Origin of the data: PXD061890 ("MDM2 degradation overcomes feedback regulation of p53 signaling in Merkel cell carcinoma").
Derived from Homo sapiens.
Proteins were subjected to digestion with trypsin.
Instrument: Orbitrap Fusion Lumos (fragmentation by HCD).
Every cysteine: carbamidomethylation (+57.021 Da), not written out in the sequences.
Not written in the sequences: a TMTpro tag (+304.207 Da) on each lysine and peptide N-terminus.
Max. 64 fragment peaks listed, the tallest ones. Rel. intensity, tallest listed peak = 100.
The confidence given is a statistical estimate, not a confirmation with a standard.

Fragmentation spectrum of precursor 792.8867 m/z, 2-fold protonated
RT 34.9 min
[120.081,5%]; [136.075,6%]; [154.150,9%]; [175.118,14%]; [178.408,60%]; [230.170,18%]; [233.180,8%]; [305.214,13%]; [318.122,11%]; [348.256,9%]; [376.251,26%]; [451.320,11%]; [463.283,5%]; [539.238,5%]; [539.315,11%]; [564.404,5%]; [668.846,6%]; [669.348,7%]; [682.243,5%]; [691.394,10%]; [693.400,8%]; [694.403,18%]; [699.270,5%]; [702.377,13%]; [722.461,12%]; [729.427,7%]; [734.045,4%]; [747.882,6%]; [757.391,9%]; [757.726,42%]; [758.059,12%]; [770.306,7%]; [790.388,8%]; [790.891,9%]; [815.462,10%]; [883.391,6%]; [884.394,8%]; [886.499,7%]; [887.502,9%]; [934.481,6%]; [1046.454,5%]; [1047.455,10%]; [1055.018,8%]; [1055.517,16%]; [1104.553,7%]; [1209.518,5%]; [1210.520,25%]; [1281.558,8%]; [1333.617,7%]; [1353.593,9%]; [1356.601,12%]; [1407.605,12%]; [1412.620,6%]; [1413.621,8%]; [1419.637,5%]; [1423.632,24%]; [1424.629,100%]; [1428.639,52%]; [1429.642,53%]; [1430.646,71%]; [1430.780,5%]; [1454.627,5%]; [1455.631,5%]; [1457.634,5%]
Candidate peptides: {"AYYLACGFCR": "secure, 99%"}
Elemental formula: C65[13C]7H106N16[15N]2O18S2 | Share of listed intensity explained: 18% | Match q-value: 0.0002 | Protein match: Dynactin subunit 4 (DCTN4, Q9UJW0) | Residues: 106-115 | Taxon: Homo sapiens
Fragment ions: 120.081 imm. F; 136.075 imm. Y; 175.118 y(1); 305.214 cleaved tag; 318.122 y(2)-NH3; 348.256 a(1); 376.251 b(1); 539.238 y(4); 539.315 b(2); 682.243 y(5)-NH3; 699.270 y(5); 702.377 b(3); 770.306 y(6); 815.462 b(4); 883.391 y(7); 886.499 b(5); 1046.454 y(8); 1209.518 y(9)